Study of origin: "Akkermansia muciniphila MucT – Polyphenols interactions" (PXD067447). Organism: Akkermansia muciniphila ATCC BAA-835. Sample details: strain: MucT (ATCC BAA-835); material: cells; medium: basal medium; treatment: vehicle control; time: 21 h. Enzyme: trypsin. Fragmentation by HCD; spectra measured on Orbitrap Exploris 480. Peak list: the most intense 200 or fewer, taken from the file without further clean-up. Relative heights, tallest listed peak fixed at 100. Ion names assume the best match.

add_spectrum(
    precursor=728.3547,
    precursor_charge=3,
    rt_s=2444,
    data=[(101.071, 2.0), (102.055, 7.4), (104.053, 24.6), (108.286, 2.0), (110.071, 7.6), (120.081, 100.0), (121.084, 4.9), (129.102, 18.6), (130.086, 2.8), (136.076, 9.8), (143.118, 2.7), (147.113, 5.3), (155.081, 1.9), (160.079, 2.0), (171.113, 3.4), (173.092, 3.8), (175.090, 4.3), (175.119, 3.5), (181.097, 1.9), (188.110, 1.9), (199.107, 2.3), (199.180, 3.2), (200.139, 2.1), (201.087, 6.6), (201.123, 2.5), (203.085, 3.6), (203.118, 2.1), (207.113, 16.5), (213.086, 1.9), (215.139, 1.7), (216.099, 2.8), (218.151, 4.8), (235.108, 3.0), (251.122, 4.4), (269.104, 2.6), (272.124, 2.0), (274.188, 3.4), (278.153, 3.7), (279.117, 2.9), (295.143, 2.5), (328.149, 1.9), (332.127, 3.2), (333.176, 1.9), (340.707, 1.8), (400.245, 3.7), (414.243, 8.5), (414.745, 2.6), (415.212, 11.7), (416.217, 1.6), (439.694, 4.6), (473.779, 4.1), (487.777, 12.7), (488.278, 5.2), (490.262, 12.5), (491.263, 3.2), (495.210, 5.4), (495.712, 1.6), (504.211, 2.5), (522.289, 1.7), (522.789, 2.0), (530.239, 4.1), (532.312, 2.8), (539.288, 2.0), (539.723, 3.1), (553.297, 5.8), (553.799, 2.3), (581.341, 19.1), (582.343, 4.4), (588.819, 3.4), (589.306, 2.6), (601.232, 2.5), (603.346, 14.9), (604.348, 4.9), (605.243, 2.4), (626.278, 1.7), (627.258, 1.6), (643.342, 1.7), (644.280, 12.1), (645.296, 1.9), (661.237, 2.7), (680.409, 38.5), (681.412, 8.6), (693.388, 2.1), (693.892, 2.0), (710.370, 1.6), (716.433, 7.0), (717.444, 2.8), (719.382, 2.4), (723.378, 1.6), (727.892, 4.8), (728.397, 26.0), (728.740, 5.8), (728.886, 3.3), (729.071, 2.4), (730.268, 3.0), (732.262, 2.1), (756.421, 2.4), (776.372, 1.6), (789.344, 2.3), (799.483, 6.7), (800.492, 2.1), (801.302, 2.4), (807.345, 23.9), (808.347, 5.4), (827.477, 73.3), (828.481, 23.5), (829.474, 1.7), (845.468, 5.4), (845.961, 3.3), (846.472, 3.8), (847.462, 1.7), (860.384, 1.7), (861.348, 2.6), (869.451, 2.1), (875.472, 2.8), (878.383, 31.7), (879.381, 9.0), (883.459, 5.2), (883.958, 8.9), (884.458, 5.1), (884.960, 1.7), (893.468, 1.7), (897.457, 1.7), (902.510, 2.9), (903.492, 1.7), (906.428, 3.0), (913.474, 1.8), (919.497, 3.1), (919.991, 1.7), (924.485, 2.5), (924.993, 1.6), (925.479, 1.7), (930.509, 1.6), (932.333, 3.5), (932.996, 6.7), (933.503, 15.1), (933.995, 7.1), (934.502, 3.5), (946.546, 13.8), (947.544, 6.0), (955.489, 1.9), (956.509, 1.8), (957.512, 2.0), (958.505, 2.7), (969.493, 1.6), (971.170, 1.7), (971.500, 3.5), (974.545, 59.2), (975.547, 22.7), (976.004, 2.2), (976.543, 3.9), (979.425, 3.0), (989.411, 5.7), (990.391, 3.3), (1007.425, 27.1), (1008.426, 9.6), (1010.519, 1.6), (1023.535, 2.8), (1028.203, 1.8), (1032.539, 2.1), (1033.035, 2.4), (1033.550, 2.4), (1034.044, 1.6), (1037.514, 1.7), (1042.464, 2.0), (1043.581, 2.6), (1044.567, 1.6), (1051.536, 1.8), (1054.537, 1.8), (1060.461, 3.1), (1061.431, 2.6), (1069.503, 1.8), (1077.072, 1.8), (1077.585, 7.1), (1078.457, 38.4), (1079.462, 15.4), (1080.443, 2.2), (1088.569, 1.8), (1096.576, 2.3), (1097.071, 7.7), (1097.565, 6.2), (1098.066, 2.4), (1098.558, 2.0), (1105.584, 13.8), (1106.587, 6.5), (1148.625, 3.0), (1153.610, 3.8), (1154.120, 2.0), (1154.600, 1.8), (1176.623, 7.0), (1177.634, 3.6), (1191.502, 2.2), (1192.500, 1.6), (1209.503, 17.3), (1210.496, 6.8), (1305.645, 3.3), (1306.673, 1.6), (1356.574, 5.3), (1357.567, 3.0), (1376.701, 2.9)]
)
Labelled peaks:
147.113: y1 +K
278.153: y2 +M
415.212: y3 +H
530.239: y4 +D
644.280: y5 +N
807.345: y6 +Y
878.383: y7 +A
439.694: y7²⁺
1007.425: y8 +E
504.211: y8²⁺
1078.457: y9 +A
1209.503: y10 +M
1356.574: y11 +F
581.341: b5
680.409: b6 +V
340.707: b6²⁺
827.477: b7 +F
414.243: b7²⁺
974.545: b8 +F
487.777: b8²⁺
1105.584: b9 +M
553.297: b9²⁺
1176.623: b10 +A
588.819: b10²⁺
1376.701: b12 +EA
129.102: y1-H2O
130.086: y1-NH3
626.278: y5-H2O
627.258: y5-NH3
861.348: y7-NH3
989.411: y8-H2O
990.391: y8-NH3
495.210: y8-H2O²⁺
1061.431: y9-NH3
1191.502: y10-H2O
120.081: b2-NH3²⁺
957.512: b8-NH3
1088.569: b9-NH3
799.483: a7
946.546: a8
1077.585: a9
1148.625: a10
173.092: internal AE-CO
175.090: internal MA-CO
201.087: internal AE
203.085: internal MA
207.113: internal AY-CO
213.086: internal PD
235.108: internal AY
251.122: internal FM-CO
269.104: internal HM
272.124: internal AEA
279.117: internal FM
295.143: internal FF
332.127: internal MAE
102.055: E immonium
104.053: M immonium
110.071: H immonium
136.076: Y immonium
414.745: b7²⁺+i
416.217: y3+i
488.278: b8²⁺+i
495.712: y8-H2O²⁺+i
553.799: b9²⁺+i
582.343: b5+i
681.412: b6+i
800.492: a7+i
808.347: y6+i
828.481: b7+i
879.381: y7+i
947.544: a8+i
975.547: b8+i
976.543: b8+2i
1008.426: y8+i
1079.462: y9+i
1106.587: b9+i
1177.634: b10+i
1192.500: y10-H2O+i
1210.496: y10+i
1357.567: y11+i
Top hit: VRLPDVFFMAEAYNDHMK (secure)
Elemental formula: C99H147N25O27S2
Precursor mass error: +3.8 ppm
Share of listed intensity explained: 69%
Backbone bonds with an ion: 13 of 17
Protein: Alpha amylase catalytic region (Amuc_1637, B2UM13)
Taxon: Akkermansia muciniphila
Order not fixed by the main ion series: V1-D5
Looks chimeric with: KAKDAELSDFIYRVEVPTELISEVR, charge 4, m/z 727.64; its peaks: y1 175.119, b2 200.139, y2 274.188, y4 490.262, y5 603.346, b6 643.342, y6 716.433, b7 756.421, y7 845.468